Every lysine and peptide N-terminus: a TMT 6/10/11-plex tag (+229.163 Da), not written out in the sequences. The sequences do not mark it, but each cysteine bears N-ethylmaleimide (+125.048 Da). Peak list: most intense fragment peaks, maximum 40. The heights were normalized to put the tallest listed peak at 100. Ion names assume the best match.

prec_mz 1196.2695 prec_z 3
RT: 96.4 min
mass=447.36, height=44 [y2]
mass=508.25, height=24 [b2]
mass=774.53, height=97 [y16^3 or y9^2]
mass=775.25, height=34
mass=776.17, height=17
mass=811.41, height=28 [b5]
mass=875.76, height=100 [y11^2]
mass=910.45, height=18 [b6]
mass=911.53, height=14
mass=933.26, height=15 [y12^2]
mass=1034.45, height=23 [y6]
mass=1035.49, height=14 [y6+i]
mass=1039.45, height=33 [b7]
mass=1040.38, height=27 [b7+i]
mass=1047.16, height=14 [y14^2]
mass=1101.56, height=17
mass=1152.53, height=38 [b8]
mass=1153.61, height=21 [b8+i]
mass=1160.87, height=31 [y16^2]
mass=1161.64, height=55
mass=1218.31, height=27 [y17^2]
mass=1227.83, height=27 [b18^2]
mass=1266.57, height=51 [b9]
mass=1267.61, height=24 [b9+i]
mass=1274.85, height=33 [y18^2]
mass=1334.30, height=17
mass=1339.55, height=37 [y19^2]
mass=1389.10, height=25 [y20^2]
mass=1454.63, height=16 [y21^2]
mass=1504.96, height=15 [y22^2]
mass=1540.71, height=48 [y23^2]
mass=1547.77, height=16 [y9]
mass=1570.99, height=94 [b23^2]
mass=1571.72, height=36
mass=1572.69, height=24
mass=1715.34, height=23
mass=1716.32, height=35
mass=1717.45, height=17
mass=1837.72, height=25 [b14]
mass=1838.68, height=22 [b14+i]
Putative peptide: YDATMVEINPMVEDSDGKVLCMDAK
Match confidence: secure, 99%
Next best: n/a
Mods: only the fixed ones; Calculated mass: 3585.7684 Da; Precursor error: +5.1 ppm; Precursor neutral mass: 3585.787 Da

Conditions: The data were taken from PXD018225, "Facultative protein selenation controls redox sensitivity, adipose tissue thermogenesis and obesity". This sample is of Mus musculus origin. The sample was digested using trypsin. Spectra were acquired by CID fragmentation; the instrument was LTQ Orbitrap Velos. Fragment m/z values are accurate only to about 0.5.